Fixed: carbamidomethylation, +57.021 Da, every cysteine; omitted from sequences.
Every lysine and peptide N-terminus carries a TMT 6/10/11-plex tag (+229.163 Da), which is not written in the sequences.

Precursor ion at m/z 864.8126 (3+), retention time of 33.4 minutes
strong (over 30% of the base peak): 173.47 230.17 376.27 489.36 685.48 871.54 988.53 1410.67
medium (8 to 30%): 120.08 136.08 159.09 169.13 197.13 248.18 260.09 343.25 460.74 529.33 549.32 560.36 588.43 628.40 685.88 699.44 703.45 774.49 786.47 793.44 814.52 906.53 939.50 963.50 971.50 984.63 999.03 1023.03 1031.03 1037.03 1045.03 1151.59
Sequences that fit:
1. LWVASSDYSGDVVLGEPVLK (secure, 99%)
Chemical formula: C114[13C]8H192N24[15N]2O35 | Calculated monoisotopic mass: 2591.4253 Da | Matched intensity: 68% | Backbone bonds with an ion: 14 of 19 | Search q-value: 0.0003 | Source protein: Isoleucine--tRNA ligase, mitochondrial (CTHT_0073700, G0SHX4) | Location: 1070-1089 | Protein's organism: Chaetomium thermophilum
Explained peaks: immonium Y = 136.08, immonium W = 159.09, int. PV-CO = 169.13, int. PV = 197.13, whole tag = 230.17, int. SGD = 260.09, y1 = 376.27, y2 = 489.36, b2 = 529.33, y3 = 588.43, b3 = 628.40, y4 = 685.48, b4 = 699.44, b5 = 786.47, y5 = 814.52, y6 = 871.54, y7 = 984.63, b7 = 988.53, b8 = 1151.59, b11 = 1410.67

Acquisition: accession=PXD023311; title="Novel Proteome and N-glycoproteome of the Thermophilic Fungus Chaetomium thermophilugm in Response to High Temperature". The sample material stems from Thermochaetoides thermophila. For digestion, trypsin was used. How were the spectra acquired? On Q Exactive Plus, using HCD.